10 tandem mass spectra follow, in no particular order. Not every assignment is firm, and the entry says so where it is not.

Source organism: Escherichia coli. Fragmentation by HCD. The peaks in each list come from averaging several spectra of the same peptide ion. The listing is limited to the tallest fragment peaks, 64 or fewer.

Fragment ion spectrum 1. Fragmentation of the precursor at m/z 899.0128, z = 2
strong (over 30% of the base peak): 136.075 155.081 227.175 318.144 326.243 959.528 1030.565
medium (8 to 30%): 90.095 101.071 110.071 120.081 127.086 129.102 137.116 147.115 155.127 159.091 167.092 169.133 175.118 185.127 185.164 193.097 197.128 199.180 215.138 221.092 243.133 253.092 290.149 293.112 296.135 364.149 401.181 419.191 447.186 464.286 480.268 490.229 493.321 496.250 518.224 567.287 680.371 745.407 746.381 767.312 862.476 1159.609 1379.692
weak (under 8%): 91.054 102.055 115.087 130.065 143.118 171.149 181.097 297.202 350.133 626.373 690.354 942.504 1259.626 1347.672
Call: LLVVIGPC(cam)SIHDPVAAK(+8) (prob. 90%)
Peak annotations: imm(H) = 110.071 | y1-H2O = 137.116 | y1 = 155.127 | a2 = 199.180 | b2 = 227.175 | y3 = 297.202 | b3 = 326.243 | y5 = 493.321 | y7 = 745.407 | y12 = 1259.626

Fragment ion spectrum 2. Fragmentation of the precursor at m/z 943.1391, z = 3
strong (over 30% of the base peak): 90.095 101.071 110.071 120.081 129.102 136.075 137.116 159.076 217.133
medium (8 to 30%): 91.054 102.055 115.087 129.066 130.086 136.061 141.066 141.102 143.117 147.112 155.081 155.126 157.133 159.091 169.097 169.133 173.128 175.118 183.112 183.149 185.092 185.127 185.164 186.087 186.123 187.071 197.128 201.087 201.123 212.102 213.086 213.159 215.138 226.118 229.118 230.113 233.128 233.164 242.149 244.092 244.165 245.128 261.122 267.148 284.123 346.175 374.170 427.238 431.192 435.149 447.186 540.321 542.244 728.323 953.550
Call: FFGDDLPDQPAQPFEGLGSGVIINASK(+8) (prob. 60%) / something unlisted (prob. 40%)
Peak annotations: imm(Q) = 101.071 | imm(E) = 102.055 | imm(F) = 120.081 | y1-H2O = 137.116 | y1 = 155.126 | a2 = 267.148 | y4 = 427.238 | y5 = 540.321 | y10 = 953.550

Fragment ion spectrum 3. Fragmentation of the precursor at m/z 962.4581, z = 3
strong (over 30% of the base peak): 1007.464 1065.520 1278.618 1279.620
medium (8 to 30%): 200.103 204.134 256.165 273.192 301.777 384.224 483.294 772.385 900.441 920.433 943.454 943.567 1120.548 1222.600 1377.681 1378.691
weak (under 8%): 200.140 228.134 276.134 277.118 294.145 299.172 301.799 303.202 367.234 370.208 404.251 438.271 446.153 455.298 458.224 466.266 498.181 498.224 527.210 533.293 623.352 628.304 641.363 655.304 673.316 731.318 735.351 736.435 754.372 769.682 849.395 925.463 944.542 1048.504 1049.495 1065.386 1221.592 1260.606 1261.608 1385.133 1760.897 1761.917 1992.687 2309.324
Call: ALSVPC(cam)S(ph)DSKAIAQVGTISANSDETVGK (prob. 40%) / ALS(ph)VPC(cam)SDSKAIAQVGTISANSDETVGK (prob. 35%) / ALSVPC(cam)SDS(ph)KAIAQVGTISANSDETVGK (prob. 25%)
Localization is not certain.
Peak annotations under the best match: y2 = 204.134 | int. AIA = 256.165 | int. AQV = 299.172 | y3 = 303.202 | int. AIAQ = 384.224 | y4 = 404.251 | int. NSDE = 446.153 | y5 = 533.293 | y7 = 735.351 | y8 = 849.395 | y9 = 920.433 | y10 = 1007.464 | y11 = 1120.548 | y12 = 1221.592 | y12 13C = 1222.600 | y13-H2O = 1260.606 | y13-H2O 13C = 1261.608 | y13 = 1278.618 | y13 13C = 1279.620 | y14 = 1377.681 | y14 13C = 1378.691 | y18 = 1760.897 | y18 13C = 1761.917

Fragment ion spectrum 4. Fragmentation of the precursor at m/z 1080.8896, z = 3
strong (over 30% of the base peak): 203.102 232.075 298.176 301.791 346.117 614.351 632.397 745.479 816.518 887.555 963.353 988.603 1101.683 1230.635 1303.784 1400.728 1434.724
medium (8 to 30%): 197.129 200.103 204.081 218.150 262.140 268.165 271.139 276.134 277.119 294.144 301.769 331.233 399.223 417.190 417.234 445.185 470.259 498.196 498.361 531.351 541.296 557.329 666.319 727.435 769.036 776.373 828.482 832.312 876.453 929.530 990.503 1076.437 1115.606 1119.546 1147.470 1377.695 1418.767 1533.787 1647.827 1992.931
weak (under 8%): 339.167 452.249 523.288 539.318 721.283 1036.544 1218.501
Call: T(ph)KPHVNVGTIGH(ph)VDHGKTTLTAAITTVLAK (prob. 55%) / TKPHVNVGT(ph)IGH(ph)VDHGKTTLTAAITTVLAK (prob. 35%)
Localization is not certain.
Peak annotations under the best match: y2 = 218.150 | int. NVG = 271.139 | y3 = 331.233 | int. TTLT = 417.234 | y5 = 531.351 | y6 = 632.397 | y7 = 745.479 | y8 = 816.518 | y9 = 887.555 | y10 = 988.603 | y11 = 1101.683 | y13 = 1303.784

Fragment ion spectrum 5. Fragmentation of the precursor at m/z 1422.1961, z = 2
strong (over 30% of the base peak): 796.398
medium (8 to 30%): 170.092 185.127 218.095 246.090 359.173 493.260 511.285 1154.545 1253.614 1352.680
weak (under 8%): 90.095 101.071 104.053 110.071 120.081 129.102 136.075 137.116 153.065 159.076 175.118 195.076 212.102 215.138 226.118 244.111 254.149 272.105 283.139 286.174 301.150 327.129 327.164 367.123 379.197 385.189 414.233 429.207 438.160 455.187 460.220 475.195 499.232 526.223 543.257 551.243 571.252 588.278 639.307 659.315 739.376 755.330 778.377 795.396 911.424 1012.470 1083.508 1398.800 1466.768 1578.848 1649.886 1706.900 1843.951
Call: NMITGAAQM(cam)DGAILVVAATDGPMPQTR(cam) (prob. 35%) / NMITGAAQMDGAILVVAATDGPM(cam)PQTR(cam) (prob. 20%) / something unlisted (prob. 45%)
Localization is not certain.
Peak annotations under the best match: imm(Q) = 101.071 | imm(M) = 104.053 | a2 = 218.095 | b2 = 246.090 | b3 = 359.173 | b4 = 460.220 | b5-H2O = 499.232 | b6-NH3 = 571.252 | b6 = 588.278 | b7 = 659.315

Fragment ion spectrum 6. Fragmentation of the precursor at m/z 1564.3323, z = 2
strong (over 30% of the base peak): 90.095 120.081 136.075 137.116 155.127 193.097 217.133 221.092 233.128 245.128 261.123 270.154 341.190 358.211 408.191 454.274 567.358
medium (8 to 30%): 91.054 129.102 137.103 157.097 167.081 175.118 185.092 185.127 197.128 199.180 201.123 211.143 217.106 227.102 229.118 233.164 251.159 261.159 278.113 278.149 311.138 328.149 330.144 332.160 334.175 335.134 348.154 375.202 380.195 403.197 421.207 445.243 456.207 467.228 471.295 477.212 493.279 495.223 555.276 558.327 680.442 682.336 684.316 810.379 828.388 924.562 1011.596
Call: GYLSPYFINK(+8)PETGAVELESPFILLADK(+8) (prob. 90%)
Peak annotations: imm(F) = 120.081 | imm(Y) = 136.075 | y1-H2O = 137.116 | y1 = 155.127 | a2 = 193.097 | b2 = 221.092 | y2 = 270.154 | int. PET = 328.149 | int. SPY-H2O = 330.144 | int. SPF = 332.160 | b3 = 334.175 | y3 = 341.190 | int. SPY = 348.154 | int. PFI = 358.211 | int. FIN = 375.202 | b4-H2O = 403.197 | int. PYF = 408.191 | b4 = 421.207 | int. SPFI = 445.243 | y4 = 454.274 | int. PETGA = 456.207 | int. PFIL = 471.295 | int. SPYF = 495.223 | int. PETGAV = 555.276 | y5 = 567.358 | y6 = 680.442 | b7-H2O = 810.379 | b7 = 828.388 | y8 = 924.562 | y9 = 1011.596

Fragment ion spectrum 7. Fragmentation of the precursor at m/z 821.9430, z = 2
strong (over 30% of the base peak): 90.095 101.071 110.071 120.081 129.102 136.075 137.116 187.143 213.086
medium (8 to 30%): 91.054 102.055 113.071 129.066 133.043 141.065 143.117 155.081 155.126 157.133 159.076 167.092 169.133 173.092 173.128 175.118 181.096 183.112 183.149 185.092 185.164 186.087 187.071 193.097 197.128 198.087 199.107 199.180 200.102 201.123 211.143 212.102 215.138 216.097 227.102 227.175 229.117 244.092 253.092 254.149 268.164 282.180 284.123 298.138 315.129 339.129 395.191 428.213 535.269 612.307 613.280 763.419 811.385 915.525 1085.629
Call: PTSGNTGIALAYVAAAR(+10) (prob. 60%) / something unlisted (prob. 40%)
Peak annotations: imm(Y) = 136.075 | b2-H2O = 181.096 | b2 = 199.107 | y9 = 915.525 | y11 = 1085.629

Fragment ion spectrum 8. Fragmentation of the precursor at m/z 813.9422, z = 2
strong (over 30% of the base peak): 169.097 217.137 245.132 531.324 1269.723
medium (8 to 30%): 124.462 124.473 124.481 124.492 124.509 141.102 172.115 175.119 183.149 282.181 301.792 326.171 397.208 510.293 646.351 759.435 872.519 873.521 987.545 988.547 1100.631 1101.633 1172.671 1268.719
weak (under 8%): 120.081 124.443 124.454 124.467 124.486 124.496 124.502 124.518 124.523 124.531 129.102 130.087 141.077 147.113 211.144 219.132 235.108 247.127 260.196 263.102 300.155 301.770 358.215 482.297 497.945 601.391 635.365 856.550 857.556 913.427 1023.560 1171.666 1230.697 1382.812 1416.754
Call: PLDAN(deam)QMAALVELLK (prob. 50%) / PLDANQ(deam)MAALVELLK (prob. 35%)
Localization is not certain.
Peak annotations under the best match: y1-H2O = 129.102 | y1-NH3 = 130.087 | y1 = 147.113 | a2 = 183.149 | b2 = 211.144 | y2 = 260.196 | b3 = 326.171 | b4 = 397.208 | y5 = 601.391 | y8 = 856.550

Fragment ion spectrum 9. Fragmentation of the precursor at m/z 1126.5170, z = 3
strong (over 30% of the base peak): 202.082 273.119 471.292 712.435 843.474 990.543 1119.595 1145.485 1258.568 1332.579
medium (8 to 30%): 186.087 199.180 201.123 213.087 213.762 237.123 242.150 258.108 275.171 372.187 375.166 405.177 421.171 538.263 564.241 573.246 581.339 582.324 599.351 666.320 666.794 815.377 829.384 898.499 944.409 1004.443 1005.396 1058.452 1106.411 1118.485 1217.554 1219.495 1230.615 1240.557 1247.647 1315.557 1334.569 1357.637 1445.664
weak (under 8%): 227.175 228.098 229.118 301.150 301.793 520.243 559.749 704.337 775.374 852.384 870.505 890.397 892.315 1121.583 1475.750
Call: VPM(ox)MNIINGGEH(ph)ADNNVDIQEFMIQPVGAK (prob. 45%) / VPMM(ox)NIINGGEH(ph)ADNNVDIQEFMIQPVGAK (prob. 45%)
Localization is not certain.
Peak annotations under the best match: y2-NH3 = 201.123 | y3 = 275.171 | int. QEF = 405.177 | y5 = 471.292 | y6-NH3 = 582.324 | y6 = 599.351 | y7 = 712.435 | y8 = 843.474 | y9 = 990.543 | y10 = 1119.595 | y11-NH3 = 1230.615 | y11 = 1247.647 | y13 = 1475.750

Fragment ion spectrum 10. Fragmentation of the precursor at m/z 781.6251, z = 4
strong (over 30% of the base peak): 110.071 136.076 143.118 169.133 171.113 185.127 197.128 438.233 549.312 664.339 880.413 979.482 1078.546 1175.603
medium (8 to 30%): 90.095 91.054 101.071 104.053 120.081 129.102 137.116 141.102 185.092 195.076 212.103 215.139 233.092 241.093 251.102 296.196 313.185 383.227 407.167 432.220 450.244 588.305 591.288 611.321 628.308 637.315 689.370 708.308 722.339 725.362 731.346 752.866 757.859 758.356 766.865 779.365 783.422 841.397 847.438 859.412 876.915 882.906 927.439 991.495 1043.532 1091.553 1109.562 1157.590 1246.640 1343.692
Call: RVGDKDTGPNTGGM(ox)GAYSPAPVVTDDVHQR(+10) (prob. 85%) / RVGDKDTGPNTGGMGAYSP(ox)APVVTDDVHQR(+10) (prob. 5%)
Localization is not certain.
Peak annotations under the best match: imm(Q) = 101.071 | imm(M) = 104.053 | imm(H) = 110.071 | b2-NH3++ = 120.081 | imm(Y) = 136.076 | int. PV-CO = 169.133 | int. SP = 185.092 | y1 = 185.127 | int. PV = 197.128 | int. PN = 212.103 | int. YS-H2O = 233.092 | int. YS = 251.102 | int. PVV = 296.196 | y2 = 313.185 | y3 = 450.244 | y4 = 549.312 | y10++ = 588.305 | b13++ = 628.308 | y5 = 664.339 | y6 = 779.365 | y7 = 880.413 | y8 = 979.482 | y9 = 1078.546 | y10-H2O = 1157.590 | y10 = 1175.603 | y11 = 1246.640 | y12 = 1343.692